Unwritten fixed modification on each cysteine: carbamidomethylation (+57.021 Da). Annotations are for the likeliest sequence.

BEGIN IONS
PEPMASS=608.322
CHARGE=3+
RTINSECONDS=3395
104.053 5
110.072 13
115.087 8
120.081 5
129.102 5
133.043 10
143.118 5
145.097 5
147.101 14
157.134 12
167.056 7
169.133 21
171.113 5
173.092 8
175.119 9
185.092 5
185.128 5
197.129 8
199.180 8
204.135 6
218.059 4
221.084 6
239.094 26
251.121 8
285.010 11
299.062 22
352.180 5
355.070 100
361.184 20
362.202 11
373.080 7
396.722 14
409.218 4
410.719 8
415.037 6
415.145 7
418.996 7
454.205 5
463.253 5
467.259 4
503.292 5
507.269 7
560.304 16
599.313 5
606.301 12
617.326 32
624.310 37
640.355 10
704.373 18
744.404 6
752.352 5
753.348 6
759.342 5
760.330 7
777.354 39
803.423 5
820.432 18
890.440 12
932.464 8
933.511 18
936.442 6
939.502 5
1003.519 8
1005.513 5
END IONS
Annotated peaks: immonium H (110.072) | y1-H2O (129.102) | immonium C(cam) (133.043) | a2 (143.118) | PV-CO internal (169.133) | b2 (171.113) | y4-NH3++ (173.092) | PV internal (197.129) | y2 (204.135) | CG internal (218.059) | b7-H2O++ (352.180) | b7++ (361.184) | y4 (362.202) | b4 (409.218) | b8++ (410.719) | THSQ internal (454.205) | y5 (463.253) | b9++ (467.259) | y6 (560.304) | y7-H2O (599.313) | b6-H2O (606.301) | y7 (617.326) | b6 (624.310) | y8-H2O (759.342) | y8-NH3 (760.330) | y8 (777.354) | b8 (820.432) | y9 (890.440) | b9 (933.511) | y10 (1003.519)
First choice: GITHSQPVLICGPTGTGK
Confidence: near certain
Other possibilities: none in contention
Modifications: only the fixed ones | Chemical formula: C78H131N23O25S | Cleavages seen: 12 of 17 | From protein: AAA+ ATPase domain-containing protein (CHLRE_02g107050v5, A0A2K3E2P7) | Location: 2089-2106 | Taxon: Chlamydomonas reinhardtii | Neutral mass: 1821.944 Da | Order taken from the database: G1-I2, T3-H4, S5-Q6, G15-T16, G17-K18

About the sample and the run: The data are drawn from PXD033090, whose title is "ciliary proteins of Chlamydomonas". The sample analysed here came from Chlamydomonas reinhardtii. Conditions of this sample: strain: 21gr (CC-1690, mt+); genotype: wild type; material: cilia. Protein cleavage by trypsin. Recorded with HCD fragmentation (instrument: Q Exactive HF).